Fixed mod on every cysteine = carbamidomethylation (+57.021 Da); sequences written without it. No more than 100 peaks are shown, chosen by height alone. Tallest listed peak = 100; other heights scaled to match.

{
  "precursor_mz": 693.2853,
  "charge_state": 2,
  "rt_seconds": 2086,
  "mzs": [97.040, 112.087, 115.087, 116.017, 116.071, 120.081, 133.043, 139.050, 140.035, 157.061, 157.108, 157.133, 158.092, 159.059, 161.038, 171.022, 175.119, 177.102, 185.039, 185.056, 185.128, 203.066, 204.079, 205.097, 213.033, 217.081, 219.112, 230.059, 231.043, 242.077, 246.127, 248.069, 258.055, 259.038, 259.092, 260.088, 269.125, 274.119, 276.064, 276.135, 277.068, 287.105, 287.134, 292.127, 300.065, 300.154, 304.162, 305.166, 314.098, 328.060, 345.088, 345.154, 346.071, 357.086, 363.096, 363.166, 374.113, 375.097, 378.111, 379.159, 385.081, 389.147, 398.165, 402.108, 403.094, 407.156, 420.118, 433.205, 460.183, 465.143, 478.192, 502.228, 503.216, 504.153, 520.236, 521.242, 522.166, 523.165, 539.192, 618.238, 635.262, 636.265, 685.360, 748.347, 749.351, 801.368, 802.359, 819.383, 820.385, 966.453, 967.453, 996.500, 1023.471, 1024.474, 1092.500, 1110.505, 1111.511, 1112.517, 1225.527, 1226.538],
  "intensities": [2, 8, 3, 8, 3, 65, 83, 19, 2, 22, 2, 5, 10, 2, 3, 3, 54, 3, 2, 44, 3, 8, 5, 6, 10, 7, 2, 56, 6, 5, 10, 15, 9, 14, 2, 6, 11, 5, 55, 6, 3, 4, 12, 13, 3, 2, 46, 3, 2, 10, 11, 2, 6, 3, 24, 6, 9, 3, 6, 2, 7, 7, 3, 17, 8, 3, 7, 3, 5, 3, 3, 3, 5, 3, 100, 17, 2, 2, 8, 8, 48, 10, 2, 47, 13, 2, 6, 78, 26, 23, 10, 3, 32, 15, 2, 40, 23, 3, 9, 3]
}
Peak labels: 175.119 y1 | 304.162 y2 | 433.205 y3 | 520.236 y4 | 635.262 y5 | 748.347 y6 | 819.383 y7 | 966.453 y8 | 1023.471 y9 | 1110.505 y10 | 1225.527 y11 | 276.064 b2 | 363.096 b3 | 420.118 b4 | 157.108 y1-H2O | 158.092 y1-NH3 | 287.134 y2-NH3 | 502.228 y4-H2O | 618.238 y5-NH3 | 801.368 y7-H2O | 802.359 y7-NH3 | 1092.500 y10-H2O | 258.055 b2-H2O | 345.088 b3-H2O | 402.108 b4-H2O | 133.043 a1 | 248.069 a2 | 157.133 internal-AL-CO | 177.102 internal-GF-CO | 185.056 internal-DS-H2O | 185.128 internal-AL | 203.066 internal-DS | 205.097 internal-GF | 217.081 internal-SE | 219.112 internal-FA | 242.077 internal-DSG-H2O | 259.092 internal-EE | 260.088 internal-DSG | 274.119 internal-SGF-H2O | 276.135 internal-GFA | 292.127 internal-SGF | 300.154 internal-ALD | 363.166 internal-SGFA | 407.156 internal-DSGF | 112.087 immonium R-NH3 | 120.081 immonium F | 277.068 b2 isotope | 305.166 y2 isotope | 521.242 y4 isotope | 636.265 y5 isotope | 749.351 y6 isotope | 820.385 y7 isotope | 967.453 y8 isotope | 1024.474 y9 isotope | 1111.511 y10 isotope | 1112.517 y10 2nd isotope | 1226.538 y11 isotope
Possible sequences:
- CDSGFALDSEER (0.99)
Error: -0.3 ppm; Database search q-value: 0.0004; Protein: Fibrillin-1 (FBN1, P35555); Location: 1055-1066; Stretches of unproven order: none

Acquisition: The sample comes from Homo sapiens. Conditions of this sample: material: skin, hip; extract: cellular fraction (NaCl/CHAPS). Protease used: trypsin. The spectra were recorded on LTQ Orbitrap Velos.